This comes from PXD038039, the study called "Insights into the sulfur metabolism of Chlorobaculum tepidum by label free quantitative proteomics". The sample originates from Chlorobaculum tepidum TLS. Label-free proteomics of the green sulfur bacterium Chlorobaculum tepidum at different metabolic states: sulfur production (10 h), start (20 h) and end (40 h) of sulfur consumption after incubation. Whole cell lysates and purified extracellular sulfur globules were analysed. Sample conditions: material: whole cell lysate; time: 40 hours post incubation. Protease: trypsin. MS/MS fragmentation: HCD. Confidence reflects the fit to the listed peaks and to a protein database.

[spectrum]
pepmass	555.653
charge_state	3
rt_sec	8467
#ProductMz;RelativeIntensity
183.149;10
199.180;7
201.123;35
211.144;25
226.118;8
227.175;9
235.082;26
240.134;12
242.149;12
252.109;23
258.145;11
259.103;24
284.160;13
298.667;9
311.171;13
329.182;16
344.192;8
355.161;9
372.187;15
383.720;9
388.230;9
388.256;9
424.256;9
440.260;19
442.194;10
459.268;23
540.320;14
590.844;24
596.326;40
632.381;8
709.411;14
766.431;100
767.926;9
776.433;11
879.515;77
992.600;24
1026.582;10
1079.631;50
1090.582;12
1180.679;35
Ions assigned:
mz,ion
388.230,y3 +NVR
459.268,y4 +A
596.326,y5 +H
298.667,y5++
709.411,y6 +L
766.431,y7 +G
383.720,y7++
879.515,y8 +L
440.260,y8++
992.600,y9 +I
1079.631,y10 +S
540.320,y10++
1180.679,y11 +T
590.844,y11++
776.433,y15++
201.123,b2 +IS
258.145,b3 +G
372.187,b4 +N
767.926,y15-NH3++
240.134,b3-H2O
355.161,b4-NH3
344.192,a4
199.180,IL-CO internal
227.175,IL internal
259.103,SGN internal
311.171,NLT-H2O internal
329.182,NLT internal
Hits:
#1 ISGNLTSILGLHANVR	confident
Chemical formula: C72H125N23O22; Calculated mass: 1663.9370 Da; Intensity explained: 78%; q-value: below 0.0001; Protein: Phenylacetate-coenzyme A ligase (paaK, Q8KG56); Precursor neutral mass: 1663.937 Da; Order taken from the database: N14-R16